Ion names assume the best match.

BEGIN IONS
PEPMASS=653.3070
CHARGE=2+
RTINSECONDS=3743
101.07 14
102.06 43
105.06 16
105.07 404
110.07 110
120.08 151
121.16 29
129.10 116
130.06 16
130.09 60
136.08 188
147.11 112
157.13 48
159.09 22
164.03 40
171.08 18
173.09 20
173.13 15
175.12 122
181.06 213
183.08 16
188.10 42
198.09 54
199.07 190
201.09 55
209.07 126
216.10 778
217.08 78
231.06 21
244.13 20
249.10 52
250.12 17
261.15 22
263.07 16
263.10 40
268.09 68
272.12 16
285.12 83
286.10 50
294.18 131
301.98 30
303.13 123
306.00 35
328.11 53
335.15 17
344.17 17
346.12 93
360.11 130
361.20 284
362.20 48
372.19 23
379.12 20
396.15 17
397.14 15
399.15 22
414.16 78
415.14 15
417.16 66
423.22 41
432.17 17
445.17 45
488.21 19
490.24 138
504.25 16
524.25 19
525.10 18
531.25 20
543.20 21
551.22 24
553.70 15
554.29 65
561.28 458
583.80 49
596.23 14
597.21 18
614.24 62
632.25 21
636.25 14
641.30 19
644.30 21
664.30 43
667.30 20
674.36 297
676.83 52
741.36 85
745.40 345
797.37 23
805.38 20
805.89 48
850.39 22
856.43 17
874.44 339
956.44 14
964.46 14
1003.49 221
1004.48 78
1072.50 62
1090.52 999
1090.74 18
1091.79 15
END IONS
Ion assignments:
175.12 y1 +R
361.20 y2 +W
490.24 y3 +E
561.28 y4 +A
674.36 y5 +I
745.40 y6 +A
874.44 y7 +E
1003.49 y8 +E
1090.52 y9 +S
216.10 b2 +SQ
303.13 b3 +S
432.17 b4 +E
632.25 b6 +EA
344.17 y2-NH3
856.43 y7-H2O
1072.50 y9-H2O
198.09 b2-H2O
199.07 b2-NH3
285.12 b3-H2O
286.10 b3-NH3
414.16 b4-H2O
415.14 b4-NH3
543.20 b5-H2O
614.24 b6-H2O
188.10 a2
644.30 parent-H2O²⁺
173.09 int. EA-CO
183.08 int. EA-H2O
201.09 int. EA
217.08 int. SE
328.11 int. SEE-H2O
346.12 int. SEE
417.16 int. SEEA
101.07 imm. Q
102.06 imm. E
159.09 imm. W
Best candidate: SQSEEAIAEWR
Certainty: almost certain
Other possibilities: none close
Mods: none | Elemental formula: C55H84N16O21 | Error: -0.2 ppm | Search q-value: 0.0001 | Precursor neutral mass: 1304.599 Da

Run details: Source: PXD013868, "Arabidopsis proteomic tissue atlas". Species: Arabidopsis thaliana. Digested with trypsin. Note that the data were acquired on Q Exactive HF with HCD fragmentation.